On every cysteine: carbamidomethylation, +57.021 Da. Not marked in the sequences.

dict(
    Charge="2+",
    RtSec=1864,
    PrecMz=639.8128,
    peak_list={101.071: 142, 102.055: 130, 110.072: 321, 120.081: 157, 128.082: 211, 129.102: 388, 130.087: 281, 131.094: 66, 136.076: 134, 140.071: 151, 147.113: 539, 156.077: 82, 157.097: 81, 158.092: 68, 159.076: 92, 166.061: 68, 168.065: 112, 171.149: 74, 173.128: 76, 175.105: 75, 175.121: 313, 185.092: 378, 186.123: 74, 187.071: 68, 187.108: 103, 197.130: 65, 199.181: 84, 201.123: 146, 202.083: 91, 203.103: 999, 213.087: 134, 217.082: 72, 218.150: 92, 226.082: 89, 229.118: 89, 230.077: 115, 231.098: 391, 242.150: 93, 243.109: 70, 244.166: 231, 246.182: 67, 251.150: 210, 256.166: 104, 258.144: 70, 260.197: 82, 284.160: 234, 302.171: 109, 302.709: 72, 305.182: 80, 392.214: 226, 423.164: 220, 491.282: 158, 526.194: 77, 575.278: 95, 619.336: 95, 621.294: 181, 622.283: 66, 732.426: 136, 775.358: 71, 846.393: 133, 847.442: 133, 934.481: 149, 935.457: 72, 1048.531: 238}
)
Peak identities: y1 147.11, y2 218.15, y3 305.18, y4 392.21, y5 491.28, y6 619.34, y7 732.43, y8 847.44, y9 934.48, y10 1048.53, b2 231.10, y1-H2O 129.10, y1-NH3 130.09, y2-NH3 201.12, b2-H2O 213.09, a2 203.10, immonium Q 101.07, immonium E 102.06
Best candidate: TENSDLQVSSAK [99%]
PTMs: none
Elemental formula: C51H87N15O23
Monoisotopic mass: 1277.6099 Da
Precursor mass error: +0.9 ppm
Explained intensity: 44%
Bonds covered: 10 of 11
Species: Caenorhabditis elegans
Neutral mass: 1277.611 Da
Residues the ladder does not order: T1-E2

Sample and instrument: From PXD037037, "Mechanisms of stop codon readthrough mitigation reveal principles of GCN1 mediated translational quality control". Organisms in this study: Caenorhabditis elegans and Homo sapiens. The digesting enzyme was trypsin. MS2 spectra: HCD, acquired on Q Exactive HF.